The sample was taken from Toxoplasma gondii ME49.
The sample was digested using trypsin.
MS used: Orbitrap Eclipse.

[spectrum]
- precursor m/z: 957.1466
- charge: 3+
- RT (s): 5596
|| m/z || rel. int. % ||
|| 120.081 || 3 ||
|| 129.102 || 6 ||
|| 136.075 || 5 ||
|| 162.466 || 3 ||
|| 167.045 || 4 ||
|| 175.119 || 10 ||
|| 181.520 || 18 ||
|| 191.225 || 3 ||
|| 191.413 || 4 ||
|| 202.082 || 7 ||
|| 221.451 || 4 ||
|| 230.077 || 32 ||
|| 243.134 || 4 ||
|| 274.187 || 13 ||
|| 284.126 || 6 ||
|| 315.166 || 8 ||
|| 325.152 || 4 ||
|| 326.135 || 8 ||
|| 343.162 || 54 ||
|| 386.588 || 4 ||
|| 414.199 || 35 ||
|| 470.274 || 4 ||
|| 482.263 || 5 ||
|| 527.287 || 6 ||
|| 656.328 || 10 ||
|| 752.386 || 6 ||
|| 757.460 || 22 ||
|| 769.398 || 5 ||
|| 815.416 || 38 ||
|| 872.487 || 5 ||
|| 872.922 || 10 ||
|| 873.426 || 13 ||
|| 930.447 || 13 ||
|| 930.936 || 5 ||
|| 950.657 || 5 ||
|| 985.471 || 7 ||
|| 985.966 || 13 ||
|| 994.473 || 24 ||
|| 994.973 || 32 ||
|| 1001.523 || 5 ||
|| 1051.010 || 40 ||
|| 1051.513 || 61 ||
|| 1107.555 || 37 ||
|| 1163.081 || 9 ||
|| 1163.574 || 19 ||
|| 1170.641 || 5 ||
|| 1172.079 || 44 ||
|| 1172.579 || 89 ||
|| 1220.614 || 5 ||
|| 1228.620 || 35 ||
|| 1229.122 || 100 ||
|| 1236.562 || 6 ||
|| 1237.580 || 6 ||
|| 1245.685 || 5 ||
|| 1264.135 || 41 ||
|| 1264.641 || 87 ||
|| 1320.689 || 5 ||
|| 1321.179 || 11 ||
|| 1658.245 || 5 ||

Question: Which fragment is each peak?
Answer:
175.119 y1+ +R
274.187 y2+ +V
757.460 y6+
872.487 y7+ +D
1001.523 y8+ +E
815.416 y13++
872.922 y14++ +D
930.447 y15++ +D
994.473 y16++ +Q
1051.010 y17++ +I
1107.555 y18++ +L
1172.079 y19++ +E
1228.620 y20++ +I
1264.135 y21++ +A
1320.689 y22++ +L
230.077 b2+ +ND
343.162 b3+ +L
414.199 b4+ +A
527.287 b5+ +I
656.328 b6+ +E
985.471 y16-H2O++
985.966 y16-NH3++
1163.081 y19-H2O++
1163.574 y19-NH3++
325.152 b3-H2O+
326.135 b3-NH3+
752.386 b7-NH3+
202.082 a2+
315.166 a3+
243.134 int(IE)
873.426 y14++ iso1
994.973 y16++ iso1
1051.513 y17++ iso1
1172.579 y19++ iso1
1229.122 y20++ iso1
1264.641 y21++ iso1

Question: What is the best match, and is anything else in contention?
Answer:
#1 NDLAIELIQDDTRDQQEDQLLEVR [99%]

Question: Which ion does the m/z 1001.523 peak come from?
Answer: m/z 1001.523 represents y8+, namely the last 8 residues (EDQLLEVR), charge 1+.

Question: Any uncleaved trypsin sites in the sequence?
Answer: The chain stayed uncut after R13, which makes 1.

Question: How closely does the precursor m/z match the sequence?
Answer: Calculated m/z: 957.1440; error: +2.7 ppm.

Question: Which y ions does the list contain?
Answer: y1, y2, y6, y7, y8, y13, y14, y15, y16, y17, y18, y19, y20, y21 and y22.